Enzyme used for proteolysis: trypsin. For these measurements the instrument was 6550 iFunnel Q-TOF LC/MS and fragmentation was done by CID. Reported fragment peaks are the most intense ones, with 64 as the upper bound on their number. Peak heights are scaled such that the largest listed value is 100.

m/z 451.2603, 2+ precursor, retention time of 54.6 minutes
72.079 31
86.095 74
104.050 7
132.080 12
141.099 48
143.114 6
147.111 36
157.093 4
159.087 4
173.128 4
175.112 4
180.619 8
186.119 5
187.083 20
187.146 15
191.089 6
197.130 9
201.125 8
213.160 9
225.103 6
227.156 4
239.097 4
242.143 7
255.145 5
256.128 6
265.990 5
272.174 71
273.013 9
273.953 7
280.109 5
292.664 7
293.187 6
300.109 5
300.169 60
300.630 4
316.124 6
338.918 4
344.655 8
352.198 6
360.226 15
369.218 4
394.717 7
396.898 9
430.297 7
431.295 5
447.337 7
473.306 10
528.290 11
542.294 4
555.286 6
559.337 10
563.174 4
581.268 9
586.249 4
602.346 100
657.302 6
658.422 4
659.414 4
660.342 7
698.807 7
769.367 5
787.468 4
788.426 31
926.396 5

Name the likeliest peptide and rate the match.
LWEINVK
Posterior probability: 0.95

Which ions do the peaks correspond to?
602.346: y5, 86.095: imm. L/I, 272.174: a2, 300.169: b2, 147.111: y1, 72.079: imm. V, 788.426: y6, 360.226: y3, 473.306: y4, 394.717: y6 2+, 542.294: b4